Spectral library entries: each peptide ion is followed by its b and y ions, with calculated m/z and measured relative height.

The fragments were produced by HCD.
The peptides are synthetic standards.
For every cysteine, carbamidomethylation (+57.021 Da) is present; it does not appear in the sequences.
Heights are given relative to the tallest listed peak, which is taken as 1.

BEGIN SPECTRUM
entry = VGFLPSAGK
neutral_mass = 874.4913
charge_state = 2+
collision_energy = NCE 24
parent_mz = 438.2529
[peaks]
157.097  0.20 b2
204.134  0.02 y2
230.132  0.03 y5++
275.171  0.03 y3
304.166  0.35 b3
360.208  0.05 y7++
362.203  0.03 y4
417.250  0.05 b4
459.256  1.00 y5
572.340  0.28 y6
719.409  0.30 y7
776.430  0.66 y8
END SPECTRUM

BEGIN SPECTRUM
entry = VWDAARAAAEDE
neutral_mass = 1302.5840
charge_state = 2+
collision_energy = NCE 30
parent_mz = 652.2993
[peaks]
148.060  0.31 y1
263.087  0.48 y2
286.155  0.36 b2
392.130  0.05 y3
401.182  0.13 b3
456.738  0.02 b9++
463.167  0.03 y4
472.219  0.02 b4
521.259  0.03 b10++
602.765  0.03 y11++
699.357  0.05 b6
761.342  0.07 y7
770.394  0.05 b7
832.380  0.15 y8
841.432  0.20 b8
903.417  0.22 y9
912.469  0.19 b9
1018.444  1.00 y10
1041.511  0.31 b10
1156.538  0.14 b11
1204.523  0.13 y11
END SPECTRUM

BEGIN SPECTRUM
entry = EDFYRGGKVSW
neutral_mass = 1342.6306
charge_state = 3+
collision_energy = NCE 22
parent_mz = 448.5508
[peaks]
205.097  0.17 y1
245.077  0.02 b2
292.129  0.06 y2
395.222  0.69 y7++
476.754  1.00 y8++
519.293  0.01 y4
550.288  0.62 y9++
570.278  0.04 b10++
576.314  0.03 y5
607.801  0.19 y10++
633.336  0.13 y6
END SPECTRUM

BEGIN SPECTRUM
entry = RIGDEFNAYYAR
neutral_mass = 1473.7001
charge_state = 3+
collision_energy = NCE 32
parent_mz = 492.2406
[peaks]
175.119  0.20 y1
205.113  0.01 y3++
246.156  0.16 y2
270.192  0.06 b2
286.645  0.03 y4++
327.214  0.02 b3
409.219  0.83 y3
416.701  0.02 b7++
442.241  0.43 b4
452.220  0.05 b8++
452.719  0.02 y7++
571.283  1.00 b5
572.283  0.88 y4
643.320  0.42 y5
718.352  0.34 b6
757.363  0.24 y6
832.395  0.22 b7
903.432  0.09 b8
904.431  0.05 y7
END SPECTRUM

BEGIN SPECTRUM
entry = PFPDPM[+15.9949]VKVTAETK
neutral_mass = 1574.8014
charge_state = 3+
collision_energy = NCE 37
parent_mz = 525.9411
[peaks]
147.113  0.40 y1
245.128  0.29 b2
248.160  0.55 y2
377.203  0.04 y3
388.729  0.02 y7++
438.263  0.01 y8++
448.240  0.08 y4
511.781  0.09 y9++
549.288  0.16 y5
560.308  1.00 y10++
617.821  0.06 y11++
648.356  0.23 y6
666.347  0.13 y12++
739.882  0.03 y13++
776.451  0.22 y7
875.520  0.18 y8
1022.555  0.03 y9
1119.608  0.08 y10
1234.635  0.01 y11
END SPECTRUM

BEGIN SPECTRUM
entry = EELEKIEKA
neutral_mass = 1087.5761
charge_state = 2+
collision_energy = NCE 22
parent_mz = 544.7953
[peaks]
218.150  0.51 y2
259.092  0.94 b2
347.193  0.13 y3
372.177  0.19 b3
415.753  0.58 y7++
460.277  0.25 y4
480.274  0.35 y8++
500.271  0.81 b8++
501.219  0.28 b4
588.372  0.55 y5
717.414  0.60 y6
742.398  0.17 b6
830.498  1.00 y7
871.441  0.64 b7
END SPECTRUM